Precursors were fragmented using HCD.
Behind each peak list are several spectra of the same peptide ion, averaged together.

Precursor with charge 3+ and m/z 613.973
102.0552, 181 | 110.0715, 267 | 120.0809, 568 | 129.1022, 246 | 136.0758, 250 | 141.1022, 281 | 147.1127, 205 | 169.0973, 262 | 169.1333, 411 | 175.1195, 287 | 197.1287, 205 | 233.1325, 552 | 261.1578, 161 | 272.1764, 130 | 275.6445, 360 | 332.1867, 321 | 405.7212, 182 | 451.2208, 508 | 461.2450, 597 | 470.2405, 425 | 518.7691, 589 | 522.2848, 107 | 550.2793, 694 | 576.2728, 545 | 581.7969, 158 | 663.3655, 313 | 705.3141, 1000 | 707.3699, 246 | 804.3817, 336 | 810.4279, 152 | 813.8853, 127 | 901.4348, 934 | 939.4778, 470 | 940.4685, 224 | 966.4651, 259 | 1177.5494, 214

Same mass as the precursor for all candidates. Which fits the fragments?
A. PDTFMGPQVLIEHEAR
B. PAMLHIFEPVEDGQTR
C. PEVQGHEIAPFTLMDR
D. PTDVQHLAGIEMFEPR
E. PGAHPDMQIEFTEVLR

Answer: B, PAMLHIFEPVEDGQTR.

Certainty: 99%
Assignments: 102.0552 = imm. E; 110.0715 = imm. H; 120.0809 = imm. F; 141.1022 = a2; 169.0973 = b2; 169.1333 = internal PV-CO; 175.1195 = y1; 197.1287 = internal PV; 261.1578 = internal IF; 275.6445 = b5++; 332.1867 = b6++; 405.7212 = b7++; 451.2208 = y8++; 461.2450 = y4; 470.2405 = b8++; 518.7691 = b9++; 522.2848 = a5; 550.2793 = b5; 576.2728 = y5; 663.3655 = b6; 705.3141 = y6; 804.3817 = y7; 810.4279 = b7; 901.4348 = y8; 939.4778 = b8; 940.4685 = b8 isotope; 1177.5494 = y10